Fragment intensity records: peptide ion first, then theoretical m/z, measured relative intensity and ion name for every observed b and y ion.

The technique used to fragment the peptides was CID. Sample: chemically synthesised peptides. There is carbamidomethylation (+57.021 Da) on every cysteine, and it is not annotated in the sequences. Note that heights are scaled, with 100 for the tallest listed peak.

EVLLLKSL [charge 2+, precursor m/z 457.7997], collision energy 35
[219.134, 8] [y2]
[229.118, 8] [b2]
[342.202, 5] [b3]
[343.744, 7] [y6^2]
[347.229, 100] [y3]
[392.252, 3] [b7^2]
[393.278, 3] [y7^2]
[568.370, 7] [b5]
[573.397, 13] [y5]
[686.481, 19] [y6]
[696.465, 5] [b6]
[783.497, 3] [b7]

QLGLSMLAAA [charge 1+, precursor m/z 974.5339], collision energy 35
[499.287, 4] [b5]
[563.286, 3] [y6]
[630.328, 6] [b6]
[676.370, 2] [y7]
[733.391, 4] [y8]
[743.412, 20] [b7]
[814.449, 44] [b8]
[846.475, 1] [y9]
[885.486, 100] [b9]

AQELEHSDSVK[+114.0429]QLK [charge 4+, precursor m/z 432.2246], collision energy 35
[147.113, 8] [y1]
[200.103, 28] [b2]
[260.197, 9] [y2]
[315.700, 18] [y4^2]
[329.146, 5] [b3]
[354.669, 5] [b6^2]
[365.235, 4] [y5^2]
[385.875, 4] [y9^3]
[388.255, 15] [y3]
[408.751, 36] [y6^2]
[442.230, 1] [b4]
[446.881, 12] [b11^3]
[455.699, 8] [b8^2]
[466.264, 14] [y7^2]
[489.567, 4] [b12^3]
[499.215, 15] [b9^2]
[509.780, 100] [y8^2]
[527.262, 19] [b13^3]
[548.749, 9] [b10^2]
[552.285, 18] [y13^3]
[571.272, 1] [b5]
[578.309, 3] [y9^2]
[630.393, 20] [y4]
[642.831, 6] [y10^2]
[699.373, 2] [y11^2]
[708.331, 1] [b6]
[733.847, 1] [b12^2]
[997.422, 1] [b9]

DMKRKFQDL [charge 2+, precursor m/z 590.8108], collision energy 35
[247.129, 1] [y2]
[375.187, 2] [y3]
[403.721, 3] [b6^2]
[467.750, 55] [b7^2]
[522.256, 3] [y4]
[525.263, 78] [b8^2]
[531.271, 4] [b4]
[533.297, 100] [y8^2]
[650.351, 5] [y5]
[659.366, 8] [b5]
[806.452, 13] [y6]
[934.547, 4] [y7]

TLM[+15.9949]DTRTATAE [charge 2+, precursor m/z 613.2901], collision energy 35
[215.139, 12] [b2]
[219.098, 27] [y2]
[320.145, 18] [y3]
[362.174, 7] [b3]
[391.182, 3] [y4]
[432.707, 7] [y8^2]
[453.721, 7] [b8^2]
[477.201, 17] [b4]
[492.230, 17] [y5]
[504.245, 38] [b9^2]
[506.224, 93] [y9^2]
[539.763, 100] [b10^2]
[562.766, 15] [y10^2]
[578.249, 22] [b5]
[648.331, 18] [y6]
[734.350, 28] [b6]
[749.379, 10] [y7]
[835.398, 13] [b7]
[864.406, 52] [y8]
[906.435, 75] [b8]
[1007.483, 70] [b9]
[1011.441, 82] [y9]
[1078.520, 27] [b10]

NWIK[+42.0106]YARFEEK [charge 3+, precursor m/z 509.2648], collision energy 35
[276.155, 3] [y2]
[301.130, 10] [b2]
[414.214, 4] [b3]
[471.738, 11] [y7^2]
[556.790, 23] [y8^2]
[613.332, 100] [y9^2]
[625.819, 2] [b9^2]
[690.341, 1] [b10^2]
[706.372, 5] [y10^2]

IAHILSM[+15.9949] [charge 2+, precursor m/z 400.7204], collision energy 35
[166.053, 48] [y1]
[185.128, 6] [b2]
[218.139, 2] [b4^2]
[253.085, 86] [y2]
[308.660, 3] [y5^2]
[318.197, 2] [b6^2]
[322.187, 19] [b3]
[344.178, 2] [y6^2]
[366.169, 24] [y3]
[435.271, 36] [b4]
[479.253, 9] [y4]
[548.355, 100] [b5]
[616.312, 9] [y5]
[635.388, 59] [b6]
[687.349, 9] [y6]

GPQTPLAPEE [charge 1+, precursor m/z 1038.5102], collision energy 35
[374.156, 14] [y3]
[384.188, 1] [b4]
[445.193, 4] [y4]
[594.325, 6] [b6]
[655.330, 61] [y6]
[665.362, 100] [b7]
[756.377, 11] [y7]
[762.414, 5] [b8]
[884.436, 5] [y8]
[891.457, 16] [b9]
[981.489, 4] [y9]

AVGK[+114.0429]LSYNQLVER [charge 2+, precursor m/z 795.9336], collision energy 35
[304.162, 12] [y2]
[403.230, 14] [y3]
[470.272, 19] [b4]
[516.314, 15] [y4]
[538.280, 1] [b9^2]
[583.356, 39] [b5]
[644.373, 16] [y5]
[670.388, 14] [b6]
[682.370, 7] [y10^2]
[708.878, 1] [b12^2]
[710.881, 82] [y11^2]
[758.416, 27] [y6]
[760.415, 7] [y12^2]
[833.452, 11] [b7]
[921.479, 32] [y7]
[947.495, 6] [b8]
[1008.511, 100] [y8]
[1075.553, 6] [b9]
[1121.595, 76] [y9]
[1188.637, 10] [b10]
[1287.706, 12] [b11]
[1416.748, 9] [b12]
[1420.754, 3] [y11]